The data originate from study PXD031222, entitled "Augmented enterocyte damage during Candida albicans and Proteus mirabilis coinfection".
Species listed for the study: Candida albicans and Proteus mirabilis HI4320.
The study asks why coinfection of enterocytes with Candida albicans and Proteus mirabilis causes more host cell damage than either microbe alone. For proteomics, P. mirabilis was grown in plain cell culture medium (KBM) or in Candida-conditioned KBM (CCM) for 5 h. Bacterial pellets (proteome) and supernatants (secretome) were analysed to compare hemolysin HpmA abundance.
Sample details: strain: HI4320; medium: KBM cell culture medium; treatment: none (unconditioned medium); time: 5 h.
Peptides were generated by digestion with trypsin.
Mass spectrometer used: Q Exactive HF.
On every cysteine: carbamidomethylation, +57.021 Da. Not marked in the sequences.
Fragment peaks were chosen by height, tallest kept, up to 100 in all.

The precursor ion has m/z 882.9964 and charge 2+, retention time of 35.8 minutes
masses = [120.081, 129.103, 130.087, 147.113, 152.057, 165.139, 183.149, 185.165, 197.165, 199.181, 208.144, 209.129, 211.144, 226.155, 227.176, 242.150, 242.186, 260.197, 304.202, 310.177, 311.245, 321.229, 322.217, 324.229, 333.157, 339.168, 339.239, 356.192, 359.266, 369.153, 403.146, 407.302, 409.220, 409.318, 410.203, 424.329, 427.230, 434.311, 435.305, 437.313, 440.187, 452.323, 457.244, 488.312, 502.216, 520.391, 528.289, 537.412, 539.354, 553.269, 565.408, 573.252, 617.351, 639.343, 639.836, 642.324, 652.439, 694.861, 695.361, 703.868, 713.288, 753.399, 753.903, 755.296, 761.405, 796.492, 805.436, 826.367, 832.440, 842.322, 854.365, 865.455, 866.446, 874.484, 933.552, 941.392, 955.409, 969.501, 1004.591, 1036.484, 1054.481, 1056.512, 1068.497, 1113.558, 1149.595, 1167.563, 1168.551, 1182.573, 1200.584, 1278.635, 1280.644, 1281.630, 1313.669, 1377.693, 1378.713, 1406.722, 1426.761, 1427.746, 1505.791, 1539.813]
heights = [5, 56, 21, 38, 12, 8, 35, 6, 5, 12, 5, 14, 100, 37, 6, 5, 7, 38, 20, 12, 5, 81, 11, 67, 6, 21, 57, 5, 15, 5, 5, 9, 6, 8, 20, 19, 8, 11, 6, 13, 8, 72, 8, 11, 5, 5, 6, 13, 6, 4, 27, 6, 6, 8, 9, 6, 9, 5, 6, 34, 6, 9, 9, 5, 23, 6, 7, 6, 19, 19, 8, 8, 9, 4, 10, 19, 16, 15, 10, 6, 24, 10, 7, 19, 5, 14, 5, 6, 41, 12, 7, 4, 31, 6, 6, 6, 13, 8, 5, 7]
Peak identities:
m/z 147.113: y1
m/z 260.197: y2
m/z 359.266: y3
m/z 488.312: y4
m/z 617.351: y5
m/z 761.405: y7
m/z 832.440: y8
m/z 969.501: y9
m/z 1113.558: y11
m/z 1200.584: y12
m/z 1313.669: y13
m/z 1426.761: y14
m/z 226.155: b2
m/z 339.239: b3
m/z 452.323: b4
m/z 565.408: b5
m/z 652.439: b6
m/z 796.492: b8
m/z 933.552: b9
m/z 1004.591: b10
m/z 639.343: b13++
m/z 1406.722: b14
m/z 703.868: b14++
m/z 1505.791: b15
m/z 753.399: b15++
m/z 129.103: y1-H2O
m/z 130.087: y1-NH3
m/z 242.186: y2-H2O
m/z 1182.573: y12-H2O
m/z 208.144: b2-H2O
m/z 209.129: b2-NH3
m/z 321.229: b3-H2O
m/z 434.311: b4-H2O
m/z 694.861: b14-H2O++
m/z 695.361: b14-NH3++
m/z 311.245: a3
m/z 424.329: a4
m/z 537.412: a5
m/z 874.484: precursor-NH3++
m/z 183.149: internal-PL-CO
m/z 199.181: internal-LI-CO
m/z 211.144: internal-PL
m/z 227.176: internal-LI
m/z 324.229: internal-PLI
m/z 369.153: internal-SGSH
m/z 403.146: internal-GSEE
m/z 437.313: internal-PLII
m/z 753.903: b15++ isotope
Peptide: KPLIISGSHAGSEEVIK
P(correct): 95%
Chemical formula: C78H133N21O25
Calculated monoisotopic mass: 1763.9781 Da
Precursor mass error: +0.1 ppm
Taxon: Proteus mirabilis
Precursor neutral mass: 1763.978 Da
Order not fixed by the main ion series: K1-P2, G7-S8, G11-S12